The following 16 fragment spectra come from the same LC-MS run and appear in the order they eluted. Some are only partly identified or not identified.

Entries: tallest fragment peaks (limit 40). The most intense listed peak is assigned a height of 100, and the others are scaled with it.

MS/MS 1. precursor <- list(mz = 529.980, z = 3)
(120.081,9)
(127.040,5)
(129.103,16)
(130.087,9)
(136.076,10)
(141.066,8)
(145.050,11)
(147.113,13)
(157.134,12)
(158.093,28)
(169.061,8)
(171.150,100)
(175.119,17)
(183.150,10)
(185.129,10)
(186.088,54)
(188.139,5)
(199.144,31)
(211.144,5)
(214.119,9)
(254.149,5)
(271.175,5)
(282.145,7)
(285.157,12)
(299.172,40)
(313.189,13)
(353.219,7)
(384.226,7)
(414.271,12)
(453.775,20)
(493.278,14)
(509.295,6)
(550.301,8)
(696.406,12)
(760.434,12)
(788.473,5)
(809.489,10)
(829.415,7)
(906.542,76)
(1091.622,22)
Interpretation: VVNAIGQPID[Dehydrated]GKGPIK [fairly confident, 85%] / something else [doubtful, 15%]
Intensity explained: 82%
Fragment matches:
129.103 y1-H2O
130.087 y1-NH3
147.113 y1
157.134 internal AI-CO
158.093 internal NA-CO
171.150 a2
183.150 internal PI-CO
185.129 internal AI
186.088 internal NA
199.144 b2
211.144 internal PI
214.119 internal VN
285.157 internal VNA
299.172 internal NAI
313.189 b3
384.226 b4
414.271 y4
453.775 y9^2
493.278 internal PID[Dehydrated]GK
509.295 y10-NH3^2
550.301 internal PID[Dehydrated]GKG
696.406 y7
809.489 y8
906.542 y9
1091.622 y11

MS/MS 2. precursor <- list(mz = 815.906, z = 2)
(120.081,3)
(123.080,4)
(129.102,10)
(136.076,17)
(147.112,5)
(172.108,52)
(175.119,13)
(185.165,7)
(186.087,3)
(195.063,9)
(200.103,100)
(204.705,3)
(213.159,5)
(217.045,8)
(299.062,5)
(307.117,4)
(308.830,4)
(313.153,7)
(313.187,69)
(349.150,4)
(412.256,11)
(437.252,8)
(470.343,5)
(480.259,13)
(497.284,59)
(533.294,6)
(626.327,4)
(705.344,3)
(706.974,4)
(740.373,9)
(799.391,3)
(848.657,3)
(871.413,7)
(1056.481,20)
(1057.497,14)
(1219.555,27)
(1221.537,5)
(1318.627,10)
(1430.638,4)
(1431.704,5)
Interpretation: [Carbamidomethyl]-AALVYGQMNEPPGAR [leaning, 75%] / something else [doubtful, 25%]
Fragment matches:
136.076 Imm-Y
172.108 a2
175.119 y1
185.165 internal LV-CO
186.087 internal GQ
200.103 b2
213.159 internal LV
313.187 b3
349.150 internal YGQ
412.256 b4
480.259 y5-NH3
497.284 y5
626.327 y6
740.373 y7
871.413 y8
1056.481 y10
1219.555 y11
1318.627 y12
1431.704 y13

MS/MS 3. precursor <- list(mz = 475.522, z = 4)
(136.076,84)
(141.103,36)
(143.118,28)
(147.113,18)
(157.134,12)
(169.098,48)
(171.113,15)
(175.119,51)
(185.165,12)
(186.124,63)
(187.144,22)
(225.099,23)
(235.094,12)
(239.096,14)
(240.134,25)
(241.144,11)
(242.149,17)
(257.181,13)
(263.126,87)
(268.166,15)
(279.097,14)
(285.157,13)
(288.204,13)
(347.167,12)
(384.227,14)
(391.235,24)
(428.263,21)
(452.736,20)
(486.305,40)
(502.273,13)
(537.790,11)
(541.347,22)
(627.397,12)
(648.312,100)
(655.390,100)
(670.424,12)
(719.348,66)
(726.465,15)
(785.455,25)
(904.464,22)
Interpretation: LRGTLNVAAVK[Carbamidomethyl]APGFGDR [fairly confident, 90%]
Intensity explained: 41%
Fragment matches:
175.119 y1
242.149 internal VAA
285.157 internal NVA
347.167 y3
428.263 b4
452.736 y8^2
502.273 y9^2
537.790 y10^2
541.347 b5
627.397 a6
648.312 y6
655.390 b6
719.348 y7
904.464 y8

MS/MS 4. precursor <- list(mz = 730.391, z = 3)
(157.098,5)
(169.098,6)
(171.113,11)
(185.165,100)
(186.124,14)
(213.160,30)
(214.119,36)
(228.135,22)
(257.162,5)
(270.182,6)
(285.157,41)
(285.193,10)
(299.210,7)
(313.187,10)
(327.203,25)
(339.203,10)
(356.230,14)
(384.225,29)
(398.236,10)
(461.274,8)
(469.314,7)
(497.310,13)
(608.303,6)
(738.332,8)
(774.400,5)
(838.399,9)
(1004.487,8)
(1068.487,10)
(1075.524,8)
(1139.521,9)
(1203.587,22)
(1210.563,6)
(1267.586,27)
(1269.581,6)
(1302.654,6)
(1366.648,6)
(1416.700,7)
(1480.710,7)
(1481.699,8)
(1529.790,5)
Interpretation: IVGGVAVINVGAATETEM[Oxidation]K[Carbamidomethyl]EK [tentative, 45%] / IVGGVAVINVGAATETEM[Oxidation]KEK[Carbamidomethyl] [doubtful, 15%] / IVGGVAVINVGAATETEM[Oxidation]KE[Carbamidomethyl]K [doubtful, 10%] / something else [doubtful, 30%]
Same sequence; the site is what is uncertain.
Fragment matches for the leading candidate:
157.098 internal VG
171.113 internal VA
185.165 a2
186.124 internal NV-CO
213.160 b2
214.119 internal NV
228.135 internal IN
270.182 b3
285.157 internal GGVA
299.210 a4
313.187 internal VGGV
327.203 b4
384.225 internal INVG
461.274 y3
469.314 a6
497.310 b6
608.303 y4
774.400 y6-CH4SO
838.399 y6
1004.487 y8-CH4SO
1068.487 y8
1075.524 y9-CH4SO
1139.521 y9
1203.587 y11-CH4SO
1210.563 y10
1267.586 y11
1302.654 y12-CH4SO
1366.648 y12
1416.700 y13-CH4SO
1480.710 y13
1529.790 y14-CH4SO

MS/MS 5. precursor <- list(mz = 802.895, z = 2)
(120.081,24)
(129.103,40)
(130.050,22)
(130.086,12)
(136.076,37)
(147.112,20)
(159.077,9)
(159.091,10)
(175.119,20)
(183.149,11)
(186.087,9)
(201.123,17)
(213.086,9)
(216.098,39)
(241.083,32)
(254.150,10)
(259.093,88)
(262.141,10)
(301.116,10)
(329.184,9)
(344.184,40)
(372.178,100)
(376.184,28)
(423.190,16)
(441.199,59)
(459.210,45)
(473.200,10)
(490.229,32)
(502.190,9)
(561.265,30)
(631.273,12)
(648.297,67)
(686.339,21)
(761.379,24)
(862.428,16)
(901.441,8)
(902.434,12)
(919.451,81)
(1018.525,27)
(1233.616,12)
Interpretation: [Formyl]-TEISQVGTISANNDK [fairly confident, 90%]
Intensity explained: 85%
Fragment matches:
129.103 y1-H2O
130.050 b1
130.086 y1-NH3
147.112 y1
159.077 internal GT
186.087 internal AN
201.123 internal IS
216.098 internal SQ
241.083 b2-H2O
259.093 b2
262.141 y2
329.184 internal ISQ
344.184 a3
372.178 b3
376.184 y3
441.199 b4-H2O
459.210 b4
473.200 y4-NH3
490.229 y4
561.265 y5
631.273 y6-NH3
648.297 y6
686.339 b6
761.379 y7
862.428 y8
901.441 y9-H2O
919.451 y9
1018.525 y10
1233.616 y12

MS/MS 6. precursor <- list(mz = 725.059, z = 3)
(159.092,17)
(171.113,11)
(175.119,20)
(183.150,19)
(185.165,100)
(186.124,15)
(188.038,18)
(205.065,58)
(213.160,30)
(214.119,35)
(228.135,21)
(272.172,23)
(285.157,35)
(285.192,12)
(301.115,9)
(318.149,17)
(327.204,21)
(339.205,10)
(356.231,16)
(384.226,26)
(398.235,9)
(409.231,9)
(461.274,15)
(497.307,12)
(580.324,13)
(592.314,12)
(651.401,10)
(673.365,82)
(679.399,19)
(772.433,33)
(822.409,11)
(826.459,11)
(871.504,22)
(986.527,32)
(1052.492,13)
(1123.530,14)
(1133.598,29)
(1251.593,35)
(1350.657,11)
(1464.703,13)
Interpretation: IVGGVAVINVGAATETEMK[Carbamidomethyl]EK [tentative, 50%] / IVGGVAVINVGAATETEMKE[Carbamidomethyl]K [doubtful, 10%] / IVGGVAVINVGAATETEMKEK[Carbamidomethyl] [doubtful, 10%] / something else [doubtful, 30%]
Same sequence; the site is what is uncertain.
Fragment matches for the leading candidate:
185.165 a2
213.160 b2
214.119 internal VGG
228.135 internal GVA
285.157 internal GGVA
327.204 b4
384.226 internal INVG
461.274 y3
497.307 b6
592.314 y4
822.409 y6
1052.492 y8
1123.530 y9
1251.593 y11
1350.657 y12
1464.703 y13

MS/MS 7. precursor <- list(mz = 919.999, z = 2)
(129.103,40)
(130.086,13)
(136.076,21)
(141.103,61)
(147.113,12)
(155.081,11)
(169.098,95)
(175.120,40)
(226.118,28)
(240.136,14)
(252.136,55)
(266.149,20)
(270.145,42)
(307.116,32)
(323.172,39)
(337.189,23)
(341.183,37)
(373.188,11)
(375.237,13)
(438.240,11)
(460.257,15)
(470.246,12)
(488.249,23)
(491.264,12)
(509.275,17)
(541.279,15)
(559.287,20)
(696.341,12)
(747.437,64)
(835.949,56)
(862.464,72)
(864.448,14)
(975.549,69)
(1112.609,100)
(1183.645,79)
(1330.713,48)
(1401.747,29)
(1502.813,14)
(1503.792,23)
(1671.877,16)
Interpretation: PAPATAFAHLDATTVLSR [confident, 99%]
Intensity explained: 77%
Fragment matches:
141.103 a2
169.098 b2
175.120 y1
240.136 internal APA
252.136 internal PAT-H2O
266.149 b3
270.145 internal PAT
337.189 b4
341.183 internal APAT
375.237 y3
438.240 b5
488.249 internal PATAF
491.264 b6-H2O
509.275 b6
559.287 internal PATAFA
747.437 y7
835.949 y16^2
862.464 y8
864.448 b9
975.549 y9
1112.609 y10
1183.645 y11
1330.713 y12
1401.747 y13
1502.813 y14

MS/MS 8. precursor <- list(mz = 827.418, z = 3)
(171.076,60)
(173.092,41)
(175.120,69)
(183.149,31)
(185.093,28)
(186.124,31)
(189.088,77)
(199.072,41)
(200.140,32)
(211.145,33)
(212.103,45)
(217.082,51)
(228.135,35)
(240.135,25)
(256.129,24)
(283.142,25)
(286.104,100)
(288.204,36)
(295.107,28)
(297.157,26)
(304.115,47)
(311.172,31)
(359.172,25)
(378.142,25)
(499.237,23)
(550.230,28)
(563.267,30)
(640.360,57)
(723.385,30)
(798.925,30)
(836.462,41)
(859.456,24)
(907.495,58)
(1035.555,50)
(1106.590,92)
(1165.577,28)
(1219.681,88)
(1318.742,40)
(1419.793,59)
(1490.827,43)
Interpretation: unknown

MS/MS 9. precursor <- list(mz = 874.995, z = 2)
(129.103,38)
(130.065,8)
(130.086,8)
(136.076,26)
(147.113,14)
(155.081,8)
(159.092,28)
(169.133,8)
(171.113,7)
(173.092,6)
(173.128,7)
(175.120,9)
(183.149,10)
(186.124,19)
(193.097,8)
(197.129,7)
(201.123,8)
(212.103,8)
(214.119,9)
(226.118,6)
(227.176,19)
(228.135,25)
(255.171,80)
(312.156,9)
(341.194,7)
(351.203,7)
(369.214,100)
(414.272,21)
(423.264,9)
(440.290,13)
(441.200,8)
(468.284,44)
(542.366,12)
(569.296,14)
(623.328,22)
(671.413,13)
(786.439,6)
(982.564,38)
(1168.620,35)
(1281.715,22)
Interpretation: [Formyl]-LINVLGEPVDEKGPIK [fairly confident, 85%] / something else [doubtful, 15%]
Intensity explained: 78%
Fragment matches:
129.103 y1-H2O
130.086 y1-NH3
147.113 y1
155.081 internal GP
169.133 internal PV-CO
171.113 internal LG
186.124 internal KG
197.129 internal PV
214.119 internal NV
227.176 a2
228.135 internal IN
255.171 b2
312.156 internal PVD
351.203 b3-H2O
369.214 b3
414.272 y4
440.290 a4
441.200 internal EPVD
468.284 b4
542.366 y5
569.296 internal PVDEK
671.413 y6
786.439 y7
982.564 y9
1168.620 y11
1281.715 y12

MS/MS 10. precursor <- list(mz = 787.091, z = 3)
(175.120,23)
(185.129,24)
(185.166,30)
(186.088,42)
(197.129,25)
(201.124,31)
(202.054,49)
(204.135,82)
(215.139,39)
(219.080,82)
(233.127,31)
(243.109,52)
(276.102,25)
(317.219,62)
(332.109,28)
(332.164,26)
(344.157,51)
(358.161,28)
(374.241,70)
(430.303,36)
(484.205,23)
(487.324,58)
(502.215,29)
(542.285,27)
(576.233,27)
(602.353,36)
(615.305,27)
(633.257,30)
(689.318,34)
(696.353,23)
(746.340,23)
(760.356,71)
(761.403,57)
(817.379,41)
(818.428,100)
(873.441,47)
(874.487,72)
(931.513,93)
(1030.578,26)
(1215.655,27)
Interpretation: unknown

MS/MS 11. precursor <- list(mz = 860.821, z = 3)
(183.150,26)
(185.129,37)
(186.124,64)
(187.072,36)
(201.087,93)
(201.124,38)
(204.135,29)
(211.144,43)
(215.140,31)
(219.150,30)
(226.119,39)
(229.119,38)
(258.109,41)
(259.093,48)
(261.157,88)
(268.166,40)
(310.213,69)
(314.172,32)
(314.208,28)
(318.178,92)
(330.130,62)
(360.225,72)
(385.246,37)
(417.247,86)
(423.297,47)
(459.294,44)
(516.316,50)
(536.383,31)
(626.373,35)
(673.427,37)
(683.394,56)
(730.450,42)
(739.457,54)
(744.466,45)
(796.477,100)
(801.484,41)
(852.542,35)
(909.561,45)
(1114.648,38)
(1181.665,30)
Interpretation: no peptide assigned

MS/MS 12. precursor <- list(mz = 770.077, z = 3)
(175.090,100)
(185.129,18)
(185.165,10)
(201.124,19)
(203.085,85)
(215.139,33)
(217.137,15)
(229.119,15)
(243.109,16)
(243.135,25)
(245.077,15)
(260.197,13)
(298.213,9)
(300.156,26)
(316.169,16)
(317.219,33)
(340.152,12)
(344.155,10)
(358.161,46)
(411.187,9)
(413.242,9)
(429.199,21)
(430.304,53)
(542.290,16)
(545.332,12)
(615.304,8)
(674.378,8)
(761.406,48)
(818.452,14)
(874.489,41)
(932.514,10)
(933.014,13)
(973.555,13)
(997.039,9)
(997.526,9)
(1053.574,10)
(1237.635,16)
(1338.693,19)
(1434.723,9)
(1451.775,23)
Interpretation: not identified

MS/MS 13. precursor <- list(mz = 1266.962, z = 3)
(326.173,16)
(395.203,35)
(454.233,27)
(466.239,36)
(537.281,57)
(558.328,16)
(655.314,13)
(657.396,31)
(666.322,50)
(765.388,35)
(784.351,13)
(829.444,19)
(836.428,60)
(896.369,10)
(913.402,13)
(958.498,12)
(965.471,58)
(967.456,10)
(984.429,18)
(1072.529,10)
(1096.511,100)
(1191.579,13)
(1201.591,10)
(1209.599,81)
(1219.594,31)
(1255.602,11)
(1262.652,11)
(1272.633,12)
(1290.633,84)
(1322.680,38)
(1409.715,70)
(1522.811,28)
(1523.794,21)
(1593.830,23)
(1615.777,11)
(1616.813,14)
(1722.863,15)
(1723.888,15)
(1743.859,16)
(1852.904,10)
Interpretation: KGLSTAVGDEGGFAPDLQSNEEALSLIMEAVEAAGYR via the M+3 peak [fairly confident, 95%]
Intensity explained: 86%
Fragment matches:
326.173 internal PDL
395.203 y3
454.233 internal PDLQ
466.239 y4
537.281 y5
558.328 b6
657.396 b7
666.322 y6
765.388 y7
829.444 b9
836.428 y8
958.498 b10
965.471 y9
1072.529 b12
1096.511 y10
1191.579 y11-H2O
1201.591 b13-H2O
1209.599 y11
1219.594 b13
1272.633 b14-H2O
1290.633 b14
1322.680 y12
1409.715 y13
1522.811 y14
1593.830 y15
1615.777 b17
1722.863 y16
1743.859 b18

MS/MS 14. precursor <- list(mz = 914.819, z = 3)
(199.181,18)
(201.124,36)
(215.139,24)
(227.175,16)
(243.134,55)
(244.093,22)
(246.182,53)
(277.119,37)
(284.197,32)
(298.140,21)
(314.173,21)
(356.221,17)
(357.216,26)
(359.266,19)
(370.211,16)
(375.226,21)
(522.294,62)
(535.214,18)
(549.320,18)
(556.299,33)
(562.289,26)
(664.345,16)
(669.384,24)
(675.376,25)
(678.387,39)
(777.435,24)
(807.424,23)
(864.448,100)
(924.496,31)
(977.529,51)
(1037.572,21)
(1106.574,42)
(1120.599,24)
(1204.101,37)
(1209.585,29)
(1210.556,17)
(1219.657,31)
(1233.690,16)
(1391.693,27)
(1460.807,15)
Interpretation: IAVYDLGGGTFDISILEIGEGVFEVK via the M+1 peak [confident, 99%]
Intensity explained: 69%
Fragment matches:
199.181 internal IL-CO
201.124 internal IS
215.139 internal LE-CO
227.175 internal IL
243.134 internal LE
244.093 internal GEG
246.182 y2
277.119 internal FE
284.197 b3
356.221 internal ILE
357.216 y3-H2O
375.226 y3
522.294 y4
562.289 b5
675.376 b6
678.387 y6
807.424 y7
864.448 y8
977.529 y9
1106.574 y10
1209.585 b12
1219.657 y11
1391.693 b14-H2O

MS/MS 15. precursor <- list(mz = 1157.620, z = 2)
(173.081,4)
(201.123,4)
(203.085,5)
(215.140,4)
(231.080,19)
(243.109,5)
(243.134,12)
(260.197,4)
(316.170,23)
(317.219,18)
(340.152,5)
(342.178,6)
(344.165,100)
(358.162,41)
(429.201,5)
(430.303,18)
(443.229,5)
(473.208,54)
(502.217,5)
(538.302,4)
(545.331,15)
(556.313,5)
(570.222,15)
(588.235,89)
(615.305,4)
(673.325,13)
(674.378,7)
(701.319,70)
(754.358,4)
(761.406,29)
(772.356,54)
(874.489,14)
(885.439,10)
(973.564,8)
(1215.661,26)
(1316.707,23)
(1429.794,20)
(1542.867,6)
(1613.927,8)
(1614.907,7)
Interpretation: [Formyl]-AMLEDIAILTGGQVISEDLGIK [fairly confident, 90%]
Intensity explained: 95%
Fragment matches:
201.123 internal IS
203.085 a2
215.140 internal LT
231.080 b2
243.109 internal GGQ
243.134 internal LE
260.197 y2
316.170 a3
317.219 y3
340.152 internal LED-H2O
342.178 internal GGQV
344.165 b3
358.162 internal LED
429.201 internal EDIA
430.303 y4
473.208 b4
545.331 y5
570.222 b5-H2O
588.235 b5
673.325 a6
674.378 y6
701.319 b6
761.406 y7
772.356 b7
874.489 y8
885.439 b8
973.564 y9
1215.661 y12
1316.707 y13
1429.794 y14
1542.867 y15
1613.927 y16

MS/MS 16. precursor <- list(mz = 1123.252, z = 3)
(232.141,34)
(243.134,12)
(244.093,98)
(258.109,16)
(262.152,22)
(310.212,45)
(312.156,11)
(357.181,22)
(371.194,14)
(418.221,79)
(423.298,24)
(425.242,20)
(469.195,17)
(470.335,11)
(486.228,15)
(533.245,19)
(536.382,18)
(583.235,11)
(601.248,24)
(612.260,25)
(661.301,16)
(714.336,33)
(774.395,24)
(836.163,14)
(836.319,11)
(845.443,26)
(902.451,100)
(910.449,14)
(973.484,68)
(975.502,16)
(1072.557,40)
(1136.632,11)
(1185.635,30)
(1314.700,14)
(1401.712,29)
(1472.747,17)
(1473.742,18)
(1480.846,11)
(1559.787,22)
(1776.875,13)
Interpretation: DQLEDLPVIILVNEGSASASEIVAGALQDWGR via the M+2 peak [fairly confident, 95%]
Intensity explained: 86%
Fragment matches:
232.141 y2
243.134 internal LE
244.093 b2
310.212 internal LPV
357.181 b3
371.194 internal QLE
418.221 y3
423.298 internal LPVI
425.242 internal DLPV
469.195 b4-NH3
486.228 b4
533.245 y4
536.382 internal PVIIL
583.235 b5-H2O
601.248 b5
661.301 y5
714.336 b6
774.395 y6
845.443 y7
902.451 y8
910.449 b8
973.484 y9
1072.557 y10
1136.632 b10
1185.635 y11
1314.700 y12
1401.712 y13
1472.747 y14
1473.742 y14 iso1
1559.787 y15

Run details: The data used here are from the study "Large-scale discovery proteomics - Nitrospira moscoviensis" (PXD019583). The sample was taken from Nitrospira moscoviensis. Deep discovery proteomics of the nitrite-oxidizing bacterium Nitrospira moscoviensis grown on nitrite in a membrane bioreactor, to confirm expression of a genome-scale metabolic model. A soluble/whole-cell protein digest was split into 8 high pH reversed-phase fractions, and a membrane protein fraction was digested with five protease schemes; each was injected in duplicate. Recorded for this sample: strain: M-1; genome: NZ_CP011801.1; material: cells; medium: NOB mineral salts medium with nitrite; setting: membrane bioreactor, steady state; extract: membrane protein fraction (DDM solubilised). Proteins were cut into peptides with trypsin. Mass spectrometer: Q Exactive.